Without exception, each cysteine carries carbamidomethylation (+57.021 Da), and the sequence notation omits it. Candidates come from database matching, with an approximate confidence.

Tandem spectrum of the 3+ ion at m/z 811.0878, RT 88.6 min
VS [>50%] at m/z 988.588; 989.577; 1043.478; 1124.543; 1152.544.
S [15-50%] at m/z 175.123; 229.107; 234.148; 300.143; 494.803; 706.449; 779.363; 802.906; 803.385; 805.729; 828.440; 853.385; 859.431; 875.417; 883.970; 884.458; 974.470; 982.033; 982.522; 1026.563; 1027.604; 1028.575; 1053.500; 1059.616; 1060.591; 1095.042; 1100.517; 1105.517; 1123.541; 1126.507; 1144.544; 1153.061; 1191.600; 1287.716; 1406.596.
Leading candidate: CPEGHVVTYTPMAPGNYLIAIK
P(correct): 60%
Next best: anything else (confidence 40%)
Precursor neutral mass: 2430.242 Da
Fragment matches:
- y_9, 988.588
- y_9++, 494.803
- y_10, 1059.616
- y_12, 1287.716
- b_7, 779.363
- b_9, 1043.478
- b_10, 1144.544
- b_10-H2O, 1126.507
- int(PMA), 300.143

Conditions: The biological source of the sample is Homo sapiens. Sample conditions: strain: HK-2; material: cells. The enzyme used for digestion was trypsin. Tandem mass spectra were obtained on Q Exactive by means of HCD fragmentation.